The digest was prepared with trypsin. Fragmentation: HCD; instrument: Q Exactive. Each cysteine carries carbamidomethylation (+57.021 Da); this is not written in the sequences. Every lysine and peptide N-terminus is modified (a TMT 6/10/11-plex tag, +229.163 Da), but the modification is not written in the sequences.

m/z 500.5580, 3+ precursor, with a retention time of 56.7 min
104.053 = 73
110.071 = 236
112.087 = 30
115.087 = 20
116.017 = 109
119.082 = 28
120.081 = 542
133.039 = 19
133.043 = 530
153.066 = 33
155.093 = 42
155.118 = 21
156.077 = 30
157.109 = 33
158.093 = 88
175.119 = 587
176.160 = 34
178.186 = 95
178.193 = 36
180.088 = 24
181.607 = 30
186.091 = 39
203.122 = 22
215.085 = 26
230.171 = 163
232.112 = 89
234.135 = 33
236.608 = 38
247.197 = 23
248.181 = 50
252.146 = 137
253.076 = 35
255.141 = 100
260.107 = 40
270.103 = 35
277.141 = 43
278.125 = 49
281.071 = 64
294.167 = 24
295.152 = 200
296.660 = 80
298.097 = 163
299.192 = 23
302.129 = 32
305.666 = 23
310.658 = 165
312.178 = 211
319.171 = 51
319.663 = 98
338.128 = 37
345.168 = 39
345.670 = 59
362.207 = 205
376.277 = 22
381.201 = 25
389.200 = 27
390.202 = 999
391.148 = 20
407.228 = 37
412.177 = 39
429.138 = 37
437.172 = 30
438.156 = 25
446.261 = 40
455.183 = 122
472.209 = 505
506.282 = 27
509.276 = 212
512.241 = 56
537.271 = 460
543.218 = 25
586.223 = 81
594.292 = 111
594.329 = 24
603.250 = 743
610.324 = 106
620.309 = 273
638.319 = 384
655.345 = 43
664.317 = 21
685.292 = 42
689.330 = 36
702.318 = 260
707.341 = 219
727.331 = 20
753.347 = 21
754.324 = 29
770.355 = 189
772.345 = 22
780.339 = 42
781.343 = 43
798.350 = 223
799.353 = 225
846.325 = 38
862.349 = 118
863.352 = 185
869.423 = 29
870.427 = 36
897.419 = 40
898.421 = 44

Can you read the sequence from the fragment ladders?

The precursor is at m/z 500.5580, its charge is 3+, and its neutral mass is 1498.652 Da.

y ions in order from the C-terminus, measured from water plus a proton (19.018):
y1 175.119: +156.101 = R
y2 312.178: +137.059 = H
y3 472.209: +160.031 = C(+57.02)
y4 603.250: +131.041 = M
y5 702.318: +99.068 = V
y6 862.349: +160.031 = C(+57.02)
Remaining mass between the last y ion and MH+: 637.31 = an open gap

Starting from a proton (1.007), the b series reads from the N-terminus:
b1 390.202: +389.195 = C(+57.02) with the terminal +229.16
b2 537.271: +147.069 = F
b3 638.319: +101.048 = T
b4 798.350: +160.031 = C(+57.02)
b5 897.419: +99.069 = V

Match = CFTCVMCHR, mass (calc.) = 1498.650 Da.

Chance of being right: 0.99
Assigned peaks: y1 at 175.119 | y2 at 312.178 | y3 at 472.209 | y3(2+) at 236.608 | y4 at 603.250 | y4(2+) at 302.129 | y5 at 702.318 | y6 at 862.349 | b1 at 390.202 | b2 at 537.271 | b3 at 638.319 | b4 at 798.350 | b5 at 897.419 | y1-H2O at 157.109 | y1-NH3 at 158.093 | y2-H2O at 294.167 | y2-NH3 at 295.152 | y3-NH3 at 455.183 | y4-NH3 at 586.223 | y5-NH3 at 685.292 | b3-H2O at 620.309 | b4-H2O at 780.339 | a1 at 362.207 | a2 at 509.276 | a3 at 610.324 | a4 at 770.355 | a5 at 869.423 | internal CV-CO at 232.112 | internal CV at 260.107 | internal CH-CO at 270.103 | internal CH at 298.097 | internal CVM at 391.148 | internal MCH at 429.138 | imm. M at 104.053 | imm. H at 110.071 | imm. R-NH3 at 112.087 | imm. F at 120.081 | imm. C(cam) at 133.043 | intact tag at 230.171 | b4 13C at 799.353 | b5 13C at 898.421